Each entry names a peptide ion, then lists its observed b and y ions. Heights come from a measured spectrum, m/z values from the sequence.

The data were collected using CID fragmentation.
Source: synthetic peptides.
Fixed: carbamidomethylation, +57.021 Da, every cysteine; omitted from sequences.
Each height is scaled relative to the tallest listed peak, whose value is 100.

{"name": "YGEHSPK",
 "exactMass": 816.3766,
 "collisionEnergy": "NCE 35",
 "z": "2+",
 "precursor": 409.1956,
 "mz": [147.113, 221.092, 244.100, 244.166, 287.616, 299.153, 327.664, 331.198, 336.143, 350.135, 487.194, 574.226, 597.299, 654.321, 671.278],
 "i": [4.0, 3.9, 4.7, 4.7, 0.6, 3.9, 10.7, 100.0, 1.4, 6.3, 6.0, 27.1, 6.2, 13.2, 2.8],
 "label": ["y1", "b2", "b4(2+)", "y2", "b5(2+)", "y5(2+)", "y6(2+)", "y3", "b6(2+)", "b3", "b4", "b5", "y5", "y6", "b6"]}

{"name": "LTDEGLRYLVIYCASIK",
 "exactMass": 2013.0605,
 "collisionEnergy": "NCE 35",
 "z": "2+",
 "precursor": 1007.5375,
 "mz": [330.166, 347.229, 418.266, 459.209, 474.743, 516.230, 531.285, 578.297, 580.819, 615.334, 629.314, 637.361, 693.384, 718.893, 741.360, 778.437, 785.415, 798.908, 834.427, 842.958, 854.444, 900.472, 934.485, 948.479, 950.995, 953.512, 1061.563, 1066.597, 1160.631, 1229.660, 1273.715, 1385.761, 1436.778, 1498.845, 1555.866, 1596.809, 1667.846, 1684.909, 1754.878, 1799.936, 1867.962, 1900.984],
 "i": [0.2, 4.8, 3.3, 1.2, 0.6, 2.5, 2.6, 14.4, 5.0, 3.0, 1.7, 3.6, 3.6, 5.8, 32.0, 32.2, 7.3, 5.2, 9.7, 100.0, 22.4, 10.7, 7.8, 8.2, 5.8, 23.5, 18.5, 4.4, 45.6, 9.5, 62.7, 2.1, 28.1, 1.0, 1.4, 6.4, 11.8, 1.2, 9.3, 0.5, 11.6, 0.3],
 "label": ["b3", "y3", "y4", "b4", "b8(2+)", "b5", "b9(2+)", "y5", "b10(2+)", "y10(2+)", "b6", "b11(2+)", "y11(2+)", "b12(2+)", "y6", "y13(2+)", "b7", "b13(2+)", "b14(2+)", "y14(2+)", "y7", "y15(2+)", "b16(2+)", "b8", "y16(2+)", "y8", "b9", "y9", "b10", "y10", "b11", "y11", "b12", "y12", "y13", "b13", "b14", "y14", "b15", "y15", "b16", "y16"]}

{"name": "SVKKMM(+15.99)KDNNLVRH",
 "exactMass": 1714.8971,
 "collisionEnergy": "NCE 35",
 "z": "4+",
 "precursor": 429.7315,
 "mz": [137.754, 148.437, 156.077, 158.105, 175.448, 187.108, 192.118, 206.127, 222.152, 241.129, 251.477, 262.669, 312.178, 315.203, 319.690, 322.170, 332.518, 360.184, 361.190, 376.712, 398.199, 411.246, 425.210, 425.238, 434.225, 435.893, 443.298, 467.908, 468.916, 498.273, 510.606, 520.950, 524.330, 539.773, 543.629, 574.338, 596.794, 637.311, 638.373, 653.336, 701.358, 702.871, 721.374, 752.416, 867.443, 964.495, 1078.538, 1142.573],
 "i": [0.3, 0.3, 8.8, 0.1, 1.4, 6.2, 0.4, 2.2, 0.1, 0.2, 8.0, 5.9, 18.3, 0.7, 2.7, 0.4, 0.9, 4.9, 1.3, 7.6, 7.8, 100.0, 0.3, 0.3, 2.7, 2.8, 2.9, 5.9, 2.0, 1.6, 67.7, 38.9, 10.7, 7.5, 10.4, 3.3, 45.5, 1.5, 1.7, 11.1, 2.9, 1.3, 0.5, 0.3, 0.2, 0.1, 0.1, 0.1],
 "label": ["y3(3+)", "b4(3+)", "y1", "b3(2+)", "y4(3+)", "b2", "b5(3+)", "y3(2+)", "b4(2+)", "b6(3+)", "y6(3+)", "y4(2+)", "y2", "b3", "y5(2+)", "b8(3+)", "y8(3+)", "b9(3+)", "b6(2+)", "y6(2+)", "b10(3+)", "y3", "y10(3+)", "b7(2+)", "y7(2+)", "b11(3+)", "b4", "y11(3+)", "b12(3+)", "y8(2+)", "y12(3+)", "b13(3+)", "y4", "b9(2+)", "y13(3+)", "b5", "b10(2+)", "y10(2+)", "y5", "b11(2+)", "y11(2+)", "b12(2+)", "b6", "y6", "y7", "b8", "b9", "y9"]}

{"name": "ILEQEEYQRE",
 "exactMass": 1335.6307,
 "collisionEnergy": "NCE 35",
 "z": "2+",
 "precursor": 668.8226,
 "mz": [227.175, 304.162, 356.218, 427.188, 432.220, 484.277, 491.217, 555.739, 595.283, 595.296, 612.281, 613.319, 724.326, 742.362, 853.369, 905.425, 981.427, 1033.484, 1110.470, 1189.585, 1223.554],
 "i": [10.5, 21.3, 7.3, 0.3, 21.0, 5.9, 1.7, 13.7, 100.0, 100.0, 10.3, 12.6, 30.2, 11.0, 29.6, 9.8, 28.3, 14.0, 40.7, 2.2, 3.5],
 "label": ["b2", "y2", "b3", "y6(2+)", "y3", "b4", "y7(2+)", "y8(2+)", "y4", "b9(2+)", "y9(2+)", "b5", "y5", "b6", "y6", "b7", "y7", "b8", "y8", "b9", "y9"]}

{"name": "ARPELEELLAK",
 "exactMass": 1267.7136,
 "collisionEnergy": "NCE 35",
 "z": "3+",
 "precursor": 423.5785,
 "mz": [147.113, 163.103, 166.121, 218.150, 222.663, 227.624, 228.146, 284.166, 287.184, 325.198, 331.234, 348.687, 351.705, 408.247, 413.209, 444.318, 454.241, 469.751, 472.769, 521.295, 526.293, 561.811, 567.325, 573.361, 599.346, 696.367, 702.403, 815.487, 825.410, 938.494, 944.530],
 "i": [9.0, 0.2, 0.2, 22.5, 3.2, 5.5, 10.3, 49.5, 5.8, 2.2, 31.0, 100.0, 16.7, 14.4, 35.7, 26.2, 32.2, 48.0, 0.1, 19.1, 43.4, 41.9, 30.2, 65.7, 1.7, 10.6, 29.5, 0.7, 5.5, 1.5, 0.1],
 "label": ["y1", "b3(2+)", "y3(2+)", "y2", "y4(2+)", "b4(2+)", "b2", "b5(2+)", "y5(2+)", "b3", "y3", "b6(2+)", "y6(2+)", "y7(2+)", "b7(2+)", "y4", "b4", "b8(2+)", "y8(2+)", "y9(2+)", "b9(2+)", "b10(2+)", "b5", "y5", "y10(2+)", "b6", "y6", "y7", "b7", "b8", "y8"]}

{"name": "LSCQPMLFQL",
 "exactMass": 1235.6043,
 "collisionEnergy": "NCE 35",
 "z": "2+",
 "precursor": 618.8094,
 "mz": [260.160, 361.154, 407.229, 489.213, 520.313, 586.265, 651.353, 717.306, 748.406, 830.390, 876.465, 977.458, 1105.517, 1123.527],
 "i": [6.7, 1.1, 75.5, 45.7, 17.3, 5.8, 0.9, 12.2, 32.1, 100.0, 0.5, 9.7, 4.1, 1.4],
 "label": ["y2", "b3", "y3", "b4", "y4", "b5", "y5", "b6", "y6", "b7", "y7", "b8", "b9", "y9"]}

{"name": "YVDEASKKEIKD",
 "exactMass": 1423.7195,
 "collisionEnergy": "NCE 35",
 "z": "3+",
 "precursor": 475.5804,
 "mz": [134.045, 188.116, 252.637, 262.140, 263.139, 316.684, 375.224, 378.166, 380.732, 397.190, 424.248, 459.766, 504.266, 507.209, 524.288, 525.759, 578.246, 581.801, 582.301, 631.335, 632.361, 646.348, 665.278, 760.456, 793.373, 847.488, 918.525, 921.468, 1047.568, 1050.510, 1163.594],
 "i": [0.1, 0.1, 0.1, 0.6, 5.2, 0.5, 1.4, 0.8, 0.3, 0.1, 0.7, 2.1, 0.6, 0.5, 7.8, 1.6, 0.2, 100.0, 100.0, 11.1, 11.5, 5.0, 0.1, 0.1, 0.1, 0.2, 0.2, 0.1, 0.1, 0.1, 0.1],
 "label": ["y1", "y3(2+)", "y4(2+)", "y2", "b2", "y5(2+)", "y3", "b3", "y6(2+)", "b7(2+)", "y7(2+)", "y8(2+)", "y4", "b4", "y9(2+)", "b9(2+)", "b5", "y10(2+)", "b10(2+)", "y11(2+)", "y5", "b11(2+)", "b6", "y6", "b7", "y7", "y8", "b8", "y9", "b9", "b10"]}

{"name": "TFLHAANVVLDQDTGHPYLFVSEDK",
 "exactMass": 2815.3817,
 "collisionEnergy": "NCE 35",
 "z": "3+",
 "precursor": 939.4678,
 "mz": [262.140, 321.174, 362.207, 362.679, 378.195, 391.182, 419.221, 427.730, 477.264, 478.214, 499.266, 500.753, 549.279, 570.303, 577.283, 591.319, 617.809, 641.341, 646.320, 655.349, 696.843, 724.351, 754.357, 755.383, 763.386, 791.897, 837.435, 854.452, 860.426, 875.900, 908.952, 953.520, 990.484, 1000.499, 1031.510, 1066.604, 1097.551, 1181.631, 1234.610, 1278.132, 1291.632, 1309.690, 1392.679, 1424.717, 1507.706, 1525.765, 1582.786, 1635.765, 1719.845, 1750.792, 1816.898, 1863.876, 1962.944, 1979.961],
 "i": [0.4, 0.5, 1.0, 1.0, 0.3, 2.8, 1.1, 0.6, 1.4, 15.7, 17.8, 4.1, 2.2, 24.0, 5.6, 1.0, 5.3, 12.8, 3.8, 0.7, 28.6, 15.3, 6.7, 8.0, 0.8, 2.1, 18.9, 35.5, 58.2, 25.0, 13.9, 13.2, 6.8, 7.6, 18.4, 11.3, 100.0, 16.5, 18.8, 16.6, 9.8, 4.8, 7.8, 10.8, 6.3, 0.3, 6.4, 5.3, 3.5, 3.4, 0.9, 2.0, 1.0, 0.4],
 "label": ["y2", "b6(2+)", "b3", "y6(2+)", "b7(2+)", "y3", "y7(2+)", "b8(2+)", "b9(2+)", "y4", "b4", "y8(2+)", "y9(2+)", "b5", "y5", "b11(2+)", "y10(2+)", "b6", "y11(2+)", "b12(2+)", "y12(2+)", "y6", "y13(2+)", "b7", "b14(2+)", "b15(2+)", "y7", "b8", "b16(2+)", "y15(2+)", "b17(2+)", "b9", "b18(2+)", "y8", "y18(2+)", "b10", "y9", "b11", "y10", "b23(2+)", "y11", "b12", "y12", "b13", "y13", "b14", "b15", "y14", "b16", "y15", "b17", "y16", "y17", "b18"]}